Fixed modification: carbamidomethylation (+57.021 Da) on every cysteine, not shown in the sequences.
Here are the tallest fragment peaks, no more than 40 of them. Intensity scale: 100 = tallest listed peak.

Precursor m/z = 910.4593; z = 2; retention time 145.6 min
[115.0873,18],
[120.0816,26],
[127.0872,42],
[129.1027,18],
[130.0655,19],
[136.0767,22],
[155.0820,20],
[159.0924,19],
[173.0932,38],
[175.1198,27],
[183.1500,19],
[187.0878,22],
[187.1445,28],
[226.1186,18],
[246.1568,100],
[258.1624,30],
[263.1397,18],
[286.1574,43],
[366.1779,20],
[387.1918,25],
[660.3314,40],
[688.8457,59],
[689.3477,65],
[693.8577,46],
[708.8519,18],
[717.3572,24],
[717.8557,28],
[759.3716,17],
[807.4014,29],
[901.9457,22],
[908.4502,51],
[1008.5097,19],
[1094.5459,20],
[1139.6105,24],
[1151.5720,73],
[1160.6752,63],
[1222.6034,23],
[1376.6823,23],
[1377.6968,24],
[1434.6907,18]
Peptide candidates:
#1 VWTGPGAGSVTFGELDAR (99%)
Theoretical neutral mass: 1818.8901 Da; Bond coverage: 11 of 17; Protein match: Long-chain fatty acid transport protein 5 (SLC27A5, Q9Y2P5); Residues: 134-151; Observed mass: 1818.904 Da; Residues whose order the peaks leave open: V1-W2, P5-G6, S9-V10, G13-D16
Peak labels:
| m/z | ion |
|---|---|
| 246.1568 | y2 |
| 1151.5720 | y11 |
| 689.3477 | y14(2+)+i |
| 688.8457 | y14(2+) |
| 908.4502 | y8 |
| 286.1574 | b2 |
| 127.0872 | int GP-CO |
| 660.3314 | y6 |
| 258.1624 | a2 |
| 807.4014 | y7 |
| 717.8557 | y15(2+)+i |
| 175.1198 | y1 |
| 120.0816 | immonium F |
| 717.3572 | y15(2+) |
| 1377.6968 | y14+i |
| 1222.6034 | y12 |
| 1376.6823 | y14 |
| 901.9457 | parent-NH3(2+) |
| 155.0820 | int GP |
| 1094.5459 | y10 |
| 159.0924 | immonium W |
| 226.1186 | int PGA |
| 759.3716 | y16-NH3(2+) |

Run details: The sample is from Homo sapiens. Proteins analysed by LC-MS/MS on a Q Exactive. Experimental condition: method: Q Exactive, LC-MS/MS. The fragmentation method was HCD.